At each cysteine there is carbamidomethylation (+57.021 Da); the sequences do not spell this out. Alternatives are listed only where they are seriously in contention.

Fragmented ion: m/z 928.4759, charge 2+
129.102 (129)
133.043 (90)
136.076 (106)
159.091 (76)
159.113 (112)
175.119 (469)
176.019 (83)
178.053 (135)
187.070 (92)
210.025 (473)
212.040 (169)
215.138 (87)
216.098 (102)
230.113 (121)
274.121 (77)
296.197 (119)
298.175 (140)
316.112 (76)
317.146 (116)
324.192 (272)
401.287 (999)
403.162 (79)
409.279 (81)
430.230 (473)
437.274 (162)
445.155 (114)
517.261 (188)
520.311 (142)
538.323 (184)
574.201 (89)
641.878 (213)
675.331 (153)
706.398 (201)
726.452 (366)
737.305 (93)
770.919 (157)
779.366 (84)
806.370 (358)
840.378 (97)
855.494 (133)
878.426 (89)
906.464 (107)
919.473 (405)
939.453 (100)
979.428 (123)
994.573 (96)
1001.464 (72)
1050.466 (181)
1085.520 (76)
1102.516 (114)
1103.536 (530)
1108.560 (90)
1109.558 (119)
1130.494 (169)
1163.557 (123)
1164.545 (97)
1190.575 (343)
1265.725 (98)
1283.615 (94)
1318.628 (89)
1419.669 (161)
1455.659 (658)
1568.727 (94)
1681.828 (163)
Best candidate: (+42.01)-SGEEEATVREPLDLIR [99%]
Theoretical neutral mass: 1854.9323 Da
Observed mass: 1854.937 Da
Peak identities: y1+ (175.119) | b2+ (187.070) | b3+ (316.112) | y3+ (401.287) | b4+ (445.155) | b5+ (574.201) | y11++ (641.878) | y12++ (706.398) | y6+ (726.452) | y13++ (770.919) | y7+ (855.494) | p-H2O++ (919.473) | y8-NH3+ (994.573) | b10+ (1130.494) | y11-NH3+ (1265.725) | b13+ (1455.659) | b15+ (1681.828)

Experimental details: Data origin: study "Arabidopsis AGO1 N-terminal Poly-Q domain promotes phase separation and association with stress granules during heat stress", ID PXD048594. Sample origin: Arabidopsis thaliana. Sample details: material: seedlings, GFP immunoprecipitate. The digesting enzyme was trypsin. Spectra were acquired on Q Exactive Plus.